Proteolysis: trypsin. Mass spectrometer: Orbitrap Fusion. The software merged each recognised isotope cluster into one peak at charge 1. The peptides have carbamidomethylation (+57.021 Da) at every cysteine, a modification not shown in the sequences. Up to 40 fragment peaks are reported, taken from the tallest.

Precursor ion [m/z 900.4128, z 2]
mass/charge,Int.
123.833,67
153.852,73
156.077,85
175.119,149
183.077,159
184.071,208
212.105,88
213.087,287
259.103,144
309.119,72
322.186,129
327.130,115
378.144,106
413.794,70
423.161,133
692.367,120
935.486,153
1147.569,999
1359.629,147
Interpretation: [-17.0265]-QAGSNPDPDSGVEQIFR
Confidence in the match: very high, 99%
Formula: C76H114N22O29 | Monoisotopic mass: 1798.8122 Da | Precursor error: -0.6 ppm | Intensity explained: 82% | Bond coverage: 8 of 16 | Measured neutral mass: 1798.811 Da
Annotation: 175.119 is y1; 183.077 is b2; 212.105 is a3; 213.087 is int. PD; 259.103 is int. GSN; 309.119 is b4-H2O; 322.186 is y2; 327.130 is b4; 423.161 is b5-H2O; 692.367 is y5; 935.486 is y8; 1147.569 is y10; 1359.629 is y12